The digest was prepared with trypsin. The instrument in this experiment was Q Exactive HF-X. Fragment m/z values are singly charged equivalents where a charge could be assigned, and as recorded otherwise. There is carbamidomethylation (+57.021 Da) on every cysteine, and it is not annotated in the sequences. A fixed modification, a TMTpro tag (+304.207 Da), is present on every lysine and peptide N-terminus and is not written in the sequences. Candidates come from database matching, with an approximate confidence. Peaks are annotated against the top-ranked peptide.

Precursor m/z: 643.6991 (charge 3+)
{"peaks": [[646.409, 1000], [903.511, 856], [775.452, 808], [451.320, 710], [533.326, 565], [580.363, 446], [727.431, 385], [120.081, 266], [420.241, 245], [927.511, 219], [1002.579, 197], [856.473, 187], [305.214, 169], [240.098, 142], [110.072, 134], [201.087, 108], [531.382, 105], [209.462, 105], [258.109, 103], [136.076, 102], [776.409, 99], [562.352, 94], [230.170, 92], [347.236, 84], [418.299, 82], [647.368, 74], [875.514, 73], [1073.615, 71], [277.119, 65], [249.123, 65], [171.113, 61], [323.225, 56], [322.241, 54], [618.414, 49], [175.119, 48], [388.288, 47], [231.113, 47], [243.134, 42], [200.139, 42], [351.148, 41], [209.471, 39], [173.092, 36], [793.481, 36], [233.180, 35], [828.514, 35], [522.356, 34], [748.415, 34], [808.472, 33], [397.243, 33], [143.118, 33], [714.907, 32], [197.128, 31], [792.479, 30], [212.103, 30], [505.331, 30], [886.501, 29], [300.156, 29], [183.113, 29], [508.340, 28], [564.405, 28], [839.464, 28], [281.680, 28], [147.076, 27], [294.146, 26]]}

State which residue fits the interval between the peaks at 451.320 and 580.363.
The distance between the peaks is 129.043, which fits the residue mass of glutamate (E), 129.043.

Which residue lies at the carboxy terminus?
Lysine, i.e. K.

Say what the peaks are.
451.320 (y1 +K); 580.363 (y2 +E); 727.431 (y3 +F); 856.473 (y4 +E); 927.511 (y5 +A); 420.241 (b1 +D); 533.326 (b2 +L); 646.409 (b3 +L); 775.452 (b4 +E); 903.511 (b5 +Q); 1002.579 (b6 +V); 1073.615 (b7 +A); 562.352 (y2-H2O); 281.680 (y2-H2O^2); 505.331 (a2); 618.414 (a3); 875.514 (a5); 143.118 (internal VA-CO); 171.113 (internal VA); 173.092 (internal AE-CO); 201.087 (internal AE); 240.098 (internal EQ-H2O); 243.134 (internal LE); 249.123 (internal EF-CO); 258.109 (internal EQ); 277.119 (internal EF); 300.156 (internal VAE); 120.081 (imm(F)); 305.214 (cleaved tag)

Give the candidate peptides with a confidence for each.
DLLEQVAEFEK
Match probability: 99%
Alternatives: none close

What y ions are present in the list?
y1, y2, y3, y4 and y5.

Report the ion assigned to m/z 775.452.
It is b4 at m/z 775.452: the first 4 residues (DLLE), charge 1+.